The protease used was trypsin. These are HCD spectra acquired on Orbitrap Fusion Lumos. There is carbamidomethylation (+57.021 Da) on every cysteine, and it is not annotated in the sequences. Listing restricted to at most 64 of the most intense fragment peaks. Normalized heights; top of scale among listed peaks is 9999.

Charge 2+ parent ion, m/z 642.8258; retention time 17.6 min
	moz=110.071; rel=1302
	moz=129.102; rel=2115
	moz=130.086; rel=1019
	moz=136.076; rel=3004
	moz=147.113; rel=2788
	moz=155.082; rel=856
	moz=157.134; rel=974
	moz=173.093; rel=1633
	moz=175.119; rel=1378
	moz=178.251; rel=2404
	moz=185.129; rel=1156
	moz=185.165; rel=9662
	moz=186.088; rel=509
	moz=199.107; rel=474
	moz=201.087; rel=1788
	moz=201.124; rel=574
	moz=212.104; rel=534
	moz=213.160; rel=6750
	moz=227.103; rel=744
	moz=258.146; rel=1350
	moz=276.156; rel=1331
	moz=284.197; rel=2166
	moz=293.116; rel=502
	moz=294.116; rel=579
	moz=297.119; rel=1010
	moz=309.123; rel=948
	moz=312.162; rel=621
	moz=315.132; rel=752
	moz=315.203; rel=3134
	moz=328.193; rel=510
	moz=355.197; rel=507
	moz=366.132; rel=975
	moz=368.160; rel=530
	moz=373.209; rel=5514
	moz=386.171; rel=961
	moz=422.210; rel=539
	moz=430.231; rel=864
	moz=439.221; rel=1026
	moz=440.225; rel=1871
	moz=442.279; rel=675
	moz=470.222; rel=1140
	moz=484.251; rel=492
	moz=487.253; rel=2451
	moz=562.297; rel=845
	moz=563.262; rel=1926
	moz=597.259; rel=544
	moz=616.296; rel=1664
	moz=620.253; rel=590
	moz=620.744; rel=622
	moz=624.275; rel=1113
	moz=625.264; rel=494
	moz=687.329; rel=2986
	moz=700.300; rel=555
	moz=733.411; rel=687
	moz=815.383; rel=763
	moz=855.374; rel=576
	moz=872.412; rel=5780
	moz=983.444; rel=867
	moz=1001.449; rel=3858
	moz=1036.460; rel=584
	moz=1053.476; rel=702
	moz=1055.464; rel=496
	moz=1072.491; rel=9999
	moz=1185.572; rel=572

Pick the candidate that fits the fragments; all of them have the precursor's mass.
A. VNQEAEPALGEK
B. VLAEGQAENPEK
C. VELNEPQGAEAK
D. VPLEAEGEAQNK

VLAEGQAENPEK, candidate B. Per candidate, the matched b and y ions number 3 for A, 13 for B, 2 for C and 2 for D.

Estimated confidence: very high
Ion assignments:
ion	m/z
y10	1072.491
a2	185.165
b2	213.160
y8	872.412
y3	373.209
y9	1001.449
y6	687.329
y1	147.113
y4	487.253
b3	284.197
y1-H2O	129.102
internal AE	201.087
y5	616.296
internal AE-CO	173.093
y2-H2O	258.146
y2	276.156
internal LA	185.129
y4-NH3	470.222
y1-NH3	130.086
internal EGQ-H2O	297.119
internal LA-CO	157.134
internal AEGQ	386.171
y9-H2O	983.444
y7	815.383
internal EGQ	315.132
internal PE	227.103
y11	1185.572
internal NP	212.104
internal GQ	186.088
y3-H2O	355.197
y10-NH3	1055.464
internal PE-CO	199.107